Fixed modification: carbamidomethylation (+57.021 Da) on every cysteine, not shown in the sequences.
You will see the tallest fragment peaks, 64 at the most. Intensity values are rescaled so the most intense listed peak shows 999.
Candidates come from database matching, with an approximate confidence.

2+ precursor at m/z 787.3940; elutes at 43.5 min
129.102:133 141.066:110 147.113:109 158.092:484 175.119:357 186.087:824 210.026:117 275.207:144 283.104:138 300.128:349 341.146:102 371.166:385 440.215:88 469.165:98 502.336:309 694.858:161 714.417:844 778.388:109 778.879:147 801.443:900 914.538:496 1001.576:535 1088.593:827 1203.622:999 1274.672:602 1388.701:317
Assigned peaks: y1+ +K at 147.113; y2+ +K at 275.207; y4+ +QV at 502.336; y6+ +PD at 714.417; y7+ +S at 801.443; y8+ +L at 914.538; y9+ +S at 1001.576; y10+ +S at 1088.593; y11+ +D at 1203.622; y12+ +A at 1274.672; y13+ +N at 1388.701; y13++ at 694.858; b2+ +NA at 186.087; b3+ +N at 300.128; b4+ +A at 371.166; y1-H2O+ at 129.102; b3-NH3+ at 283.104; b5-NH3+ at 469.165; a2+ at 158.092; precursor-H2O++ at 778.388; precursor-NH3++ at 778.879; PDQ internal at 341.146; PDQV internal at 440.215
Proposed peptides:
1. NANADSSLSPDQVKK, 99%
Chemical formula: C64H108N20O26
Precursor mass error: -0.6 ppm
Bond coverage: 11 of 14
Source protein: Syndapin, isoform C (Synd, A0A0B4KH28)
Position in protein: 173-187
Precursor neutral mass: 1572.773 Da
Residues whose order the peaks leave open: N1-A2, P10-D11, Q12-V13

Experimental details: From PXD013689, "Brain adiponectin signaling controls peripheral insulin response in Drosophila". The analysed material came from Drosophila melanogaster. The peptides come from proteins digested with trypsin. Instrument of acquisition: Q Exactive.